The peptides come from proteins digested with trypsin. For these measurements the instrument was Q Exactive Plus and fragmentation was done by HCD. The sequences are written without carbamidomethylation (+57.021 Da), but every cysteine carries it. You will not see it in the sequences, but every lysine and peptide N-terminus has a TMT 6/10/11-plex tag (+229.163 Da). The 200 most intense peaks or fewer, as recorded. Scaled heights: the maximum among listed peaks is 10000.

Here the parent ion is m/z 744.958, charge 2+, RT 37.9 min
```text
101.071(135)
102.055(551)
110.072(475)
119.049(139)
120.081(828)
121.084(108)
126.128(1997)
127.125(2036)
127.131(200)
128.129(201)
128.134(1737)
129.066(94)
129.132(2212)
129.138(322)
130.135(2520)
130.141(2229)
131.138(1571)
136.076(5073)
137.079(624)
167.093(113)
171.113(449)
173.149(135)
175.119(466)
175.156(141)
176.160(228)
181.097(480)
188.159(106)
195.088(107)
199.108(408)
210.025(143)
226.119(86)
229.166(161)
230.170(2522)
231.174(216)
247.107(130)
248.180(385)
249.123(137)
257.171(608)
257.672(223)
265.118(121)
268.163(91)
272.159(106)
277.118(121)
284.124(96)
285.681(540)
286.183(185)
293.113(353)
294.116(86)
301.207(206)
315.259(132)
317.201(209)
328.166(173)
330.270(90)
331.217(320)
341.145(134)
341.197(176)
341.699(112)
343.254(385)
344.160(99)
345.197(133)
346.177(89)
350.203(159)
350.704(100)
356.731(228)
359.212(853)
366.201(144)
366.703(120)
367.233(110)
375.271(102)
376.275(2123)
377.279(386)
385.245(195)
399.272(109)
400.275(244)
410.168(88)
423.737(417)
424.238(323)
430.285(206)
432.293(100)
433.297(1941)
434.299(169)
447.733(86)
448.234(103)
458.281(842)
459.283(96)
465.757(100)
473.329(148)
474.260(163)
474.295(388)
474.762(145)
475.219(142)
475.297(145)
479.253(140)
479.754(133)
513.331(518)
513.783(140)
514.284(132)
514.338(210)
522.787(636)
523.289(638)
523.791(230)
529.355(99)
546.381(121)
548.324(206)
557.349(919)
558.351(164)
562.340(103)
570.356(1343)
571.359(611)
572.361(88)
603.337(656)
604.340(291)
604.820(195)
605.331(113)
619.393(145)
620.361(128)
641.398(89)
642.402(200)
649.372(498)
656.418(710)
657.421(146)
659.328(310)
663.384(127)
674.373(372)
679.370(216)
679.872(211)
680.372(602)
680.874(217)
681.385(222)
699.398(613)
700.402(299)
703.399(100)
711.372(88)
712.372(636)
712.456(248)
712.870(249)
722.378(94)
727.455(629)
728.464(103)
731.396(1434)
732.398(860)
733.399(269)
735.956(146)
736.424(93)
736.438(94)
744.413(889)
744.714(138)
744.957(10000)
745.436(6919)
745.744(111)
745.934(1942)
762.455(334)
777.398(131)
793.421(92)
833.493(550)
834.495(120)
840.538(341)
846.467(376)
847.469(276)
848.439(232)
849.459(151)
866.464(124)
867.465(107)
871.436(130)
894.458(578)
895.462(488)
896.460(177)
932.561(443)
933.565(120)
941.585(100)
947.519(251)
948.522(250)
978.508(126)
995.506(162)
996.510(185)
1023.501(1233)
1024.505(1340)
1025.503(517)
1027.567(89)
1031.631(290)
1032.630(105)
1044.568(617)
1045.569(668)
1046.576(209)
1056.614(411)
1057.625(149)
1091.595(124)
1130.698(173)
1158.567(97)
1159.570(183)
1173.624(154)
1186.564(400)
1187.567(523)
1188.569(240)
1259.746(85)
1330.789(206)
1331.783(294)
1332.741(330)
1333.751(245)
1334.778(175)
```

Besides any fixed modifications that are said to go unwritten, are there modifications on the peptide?
None to report.

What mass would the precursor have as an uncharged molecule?
It is 1487.901 Da, since (m/z − 1.00728) × 2 gives that value.

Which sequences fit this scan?
  EVVVAITDGK: confident

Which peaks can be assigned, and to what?
376.275 (y1); 433.297 (y2); 548.324 (y3); 649.372 (y4); 762.455 (y5); 833.493 (y6); 932.561 (y7); 1031.631 (y8); 1130.698 (y9); 359.212 (b1); 458.281 (b2); 557.349 (b3); 656.418 (b4); 727.455 (b5); 840.538 (b6); 941.585 (b7); 1056.614 (b8); 331.217 (a1); 430.285 (a2); 529.355 (a3); 735.956 (parent-H2O++); 736.438 (parent-NH3++); 744.957 (parent++); 385.245 (int(VAIT)); 102.055 (imm(E)); 230.170 (intact tag); 126.128 (reporter); 127.125 (reporter); 127.131 (reporter); 128.129 (reporter); 128.134 (reporter); 129.132 (reporter); 129.138 (reporter); 130.135 (reporter); 130.141 (reporter); 131.138 (reporter); 231.174 (intact tag iso1); 377.279 (y1 iso1); 434.299 (y2 iso1); 459.283 (b2 iso1); 558.351 (b3 iso1); 657.421 (b4 iso1); 728.464 (b5 iso1); 834.495 (y6 iso1); 933.565 (y7 iso1); 1032.630 (y8 iso1); 1057.625 (b8 iso1)
Further peaks fit a co-eluting peptide: LMEQYEYPTFEGHK [z=3] - 474.295 (b2); 513.331 (y2); 570.356 (y3); 603.337 (b3); 699.398 (y4); 731.396 (b4); 846.467 (y5); 894.458 (b5); 947.519 (y6); 1023.501 (b6); 1044.568 (y7); 1186.564 (b7)